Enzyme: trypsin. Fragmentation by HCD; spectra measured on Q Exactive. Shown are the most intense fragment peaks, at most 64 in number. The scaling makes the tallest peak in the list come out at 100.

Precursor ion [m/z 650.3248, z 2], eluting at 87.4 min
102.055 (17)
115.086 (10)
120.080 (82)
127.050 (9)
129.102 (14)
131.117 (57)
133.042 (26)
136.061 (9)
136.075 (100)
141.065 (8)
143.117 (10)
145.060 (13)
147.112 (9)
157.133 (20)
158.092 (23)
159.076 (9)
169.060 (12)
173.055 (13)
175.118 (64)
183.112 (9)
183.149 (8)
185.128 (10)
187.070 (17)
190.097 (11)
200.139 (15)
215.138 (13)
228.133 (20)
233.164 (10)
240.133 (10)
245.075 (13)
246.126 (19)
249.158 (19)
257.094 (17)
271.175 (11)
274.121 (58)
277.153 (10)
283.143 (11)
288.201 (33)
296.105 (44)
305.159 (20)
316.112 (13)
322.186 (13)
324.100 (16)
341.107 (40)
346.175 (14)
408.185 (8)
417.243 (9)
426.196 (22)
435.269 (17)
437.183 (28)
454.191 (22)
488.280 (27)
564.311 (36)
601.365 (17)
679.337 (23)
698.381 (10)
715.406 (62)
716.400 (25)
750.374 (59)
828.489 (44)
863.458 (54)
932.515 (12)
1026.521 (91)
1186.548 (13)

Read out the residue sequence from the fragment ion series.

Neutral mass 1298.635 Da (precursor m/z 650.3248, 2+).

Start at 19.018 (water plus a proton) and follow the y series from the C-terminus:
y1 175.118: +156.100 = R
y2 322.186: +147.068 = F
y3 435.269: +113.083 = L/I
y4 564.311: +129.042 = E
y5 679.337: +115.026 = D
y6 750.374: +71.037 = A
y7 863.458: +113.084 = L/I
y8 1026.521: +163.063 = Y
y9 1186.548: +160.027 = C(+57.02)
Difference between MH+ and the last y ion: 113.09 = L/I

Starting from a proton (1.007), the b series reads from the N-terminus:
b2 274.121: +273.114 = a gap consistent with C(+57.02) + L/I, or S + W
b3 437.183: +163.062 = Y

Assigned peptide IC[Carbamidomethyl]YLADEIFR, theoretical mass 1298.633 Da. Telling L from I takes more than these masses.

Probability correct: 0.99
Peak annotations: 136.075 is imm. Y; 1026.521 is y8; 120.080 is imm. F; 175.118 is y1; 750.374 is y6; 274.121 is b2; 863.458 is y7; 296.105 is internal C[Carbamidomethyl]Y-CO; 564.311 is y4; 437.183 is b3; 133.042 is imm. C(cam); 158.092 is y1-NH3; 679.337 is y5; 157.133 is internal LA-CO; 305.159 is y2-NH3; 246.126 is a2; 249.158 is internal YL-CO; 435.269 is y3; 102.055 is imm. E; 187.070 is internal AD; 324.100 is internal C[Carbamidomethyl]Y; 245.075 is internal DE; 322.186 is y2; 316.112 is internal ADE; 1186.548 is y9; 277.153 is internal YL; 185.128 is internal LA; 159.076 is internal AD-CO